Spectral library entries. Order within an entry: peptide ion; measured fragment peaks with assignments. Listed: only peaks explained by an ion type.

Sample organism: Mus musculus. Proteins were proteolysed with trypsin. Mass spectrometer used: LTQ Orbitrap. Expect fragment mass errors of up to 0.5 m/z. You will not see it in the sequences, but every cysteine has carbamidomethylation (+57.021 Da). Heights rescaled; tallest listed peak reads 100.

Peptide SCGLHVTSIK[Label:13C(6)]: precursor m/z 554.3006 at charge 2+
305.2,"19" [b3] 430.8,"33" [y8++] 454.4,"33" [y4] 510.7,"32" [y9++] 654.3,"25" [b6] 690.3,"85" [y6] 755.2,"16" [b7] 842.3,"17" [b8]
860.4,"100" [y8] 955.5,"18" [b9]
How sure: 99%

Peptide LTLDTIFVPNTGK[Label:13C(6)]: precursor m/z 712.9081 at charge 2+
522.4,"12" [y5] 605.6,"100" [y11++] 621.4,"5" [y6] 639.4,"4" [b6-H2O] 657.3,"4" [b6] 704.0,"8" [precursor-H2O++] 768.4,"12" [y7] 804.5,"1" [b7]
881.5,"2" [y8] 885.4,"4" [b8-H2O] 903.6,"3" [b8]
How sure: 99%

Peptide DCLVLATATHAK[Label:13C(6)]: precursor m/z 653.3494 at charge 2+
276.2,"11" [b2] 389.1,"24" [b3] 462.3,"16" [y4] 488.2,"27" [b4] 533.3,"16" [y5] 601.3,"16" [b5] 634.4,"100" [y6] 635.3,"34" [y6 M+1]
705.3,"60" [y7] 818.4,"85" [y8] 917.5,"42" [y9] 1030.7,"13" [y10] 1153.5,"11" [b11]
How sure: 99%